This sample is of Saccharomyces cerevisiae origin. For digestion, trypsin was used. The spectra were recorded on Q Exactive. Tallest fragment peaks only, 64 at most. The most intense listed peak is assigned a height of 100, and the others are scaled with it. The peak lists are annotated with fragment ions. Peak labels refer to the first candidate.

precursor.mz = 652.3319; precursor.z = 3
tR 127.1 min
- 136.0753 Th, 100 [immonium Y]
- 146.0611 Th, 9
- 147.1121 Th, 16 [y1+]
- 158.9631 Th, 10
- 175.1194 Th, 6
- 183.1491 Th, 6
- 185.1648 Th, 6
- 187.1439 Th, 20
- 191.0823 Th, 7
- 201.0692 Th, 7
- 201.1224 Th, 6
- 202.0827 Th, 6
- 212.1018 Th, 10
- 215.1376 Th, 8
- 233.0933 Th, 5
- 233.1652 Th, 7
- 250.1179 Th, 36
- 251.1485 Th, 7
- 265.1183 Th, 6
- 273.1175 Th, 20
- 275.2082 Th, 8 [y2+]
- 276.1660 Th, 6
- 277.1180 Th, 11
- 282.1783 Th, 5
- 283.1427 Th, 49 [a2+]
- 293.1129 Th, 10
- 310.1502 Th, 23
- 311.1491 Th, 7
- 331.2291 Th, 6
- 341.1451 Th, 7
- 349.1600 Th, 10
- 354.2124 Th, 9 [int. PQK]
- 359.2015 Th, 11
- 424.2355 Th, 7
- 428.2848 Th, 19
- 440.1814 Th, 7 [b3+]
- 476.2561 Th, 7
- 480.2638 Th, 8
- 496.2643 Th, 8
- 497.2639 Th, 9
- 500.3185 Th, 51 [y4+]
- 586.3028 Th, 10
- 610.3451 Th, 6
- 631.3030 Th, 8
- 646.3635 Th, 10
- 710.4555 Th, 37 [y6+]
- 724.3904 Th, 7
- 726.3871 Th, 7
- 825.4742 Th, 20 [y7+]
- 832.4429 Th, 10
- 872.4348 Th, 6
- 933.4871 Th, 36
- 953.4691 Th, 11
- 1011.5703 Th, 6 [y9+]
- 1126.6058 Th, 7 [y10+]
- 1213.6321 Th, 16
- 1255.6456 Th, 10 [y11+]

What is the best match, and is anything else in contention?
FYEFIEDSVDPLPQKK
Assignment confidence: almost certain

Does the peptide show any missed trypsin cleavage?
It contains 1, located after K15.